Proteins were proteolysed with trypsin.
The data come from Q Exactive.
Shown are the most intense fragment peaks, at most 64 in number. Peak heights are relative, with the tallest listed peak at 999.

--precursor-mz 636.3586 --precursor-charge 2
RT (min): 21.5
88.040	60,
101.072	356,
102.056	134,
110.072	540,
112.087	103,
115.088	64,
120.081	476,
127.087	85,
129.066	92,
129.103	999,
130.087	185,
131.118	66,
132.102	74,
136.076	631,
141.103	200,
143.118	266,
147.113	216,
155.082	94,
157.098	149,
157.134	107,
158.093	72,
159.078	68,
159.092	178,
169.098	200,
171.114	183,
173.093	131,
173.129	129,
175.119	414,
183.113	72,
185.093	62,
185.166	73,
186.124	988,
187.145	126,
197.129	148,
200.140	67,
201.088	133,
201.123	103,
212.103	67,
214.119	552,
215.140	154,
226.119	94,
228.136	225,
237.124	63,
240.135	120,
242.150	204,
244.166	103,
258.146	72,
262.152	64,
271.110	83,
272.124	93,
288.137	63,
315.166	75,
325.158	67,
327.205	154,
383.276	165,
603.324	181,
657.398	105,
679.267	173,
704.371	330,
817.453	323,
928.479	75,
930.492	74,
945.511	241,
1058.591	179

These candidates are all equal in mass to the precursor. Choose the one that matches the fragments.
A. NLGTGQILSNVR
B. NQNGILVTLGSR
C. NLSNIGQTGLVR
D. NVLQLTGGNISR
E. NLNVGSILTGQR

D. b and y ions matched in the spectrum: 2 for A, 2 for B, 3 for C, 9 for D and 2 for E.

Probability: 0.99
Interpreted peaks: y1 at 175.119, y2 at 262.152, y6 at 603.324, y7 at 704.371, y8 at 817.453, y9 at 945.511, y10 at 1058.591, b2 at 214.119, b3 at 327.205, y1-17 at 158.093, y9-17 at 928.479, a2 at 186.124, internal NIS at 315.166, imm Q at 101.072, imm R-17 at 112.087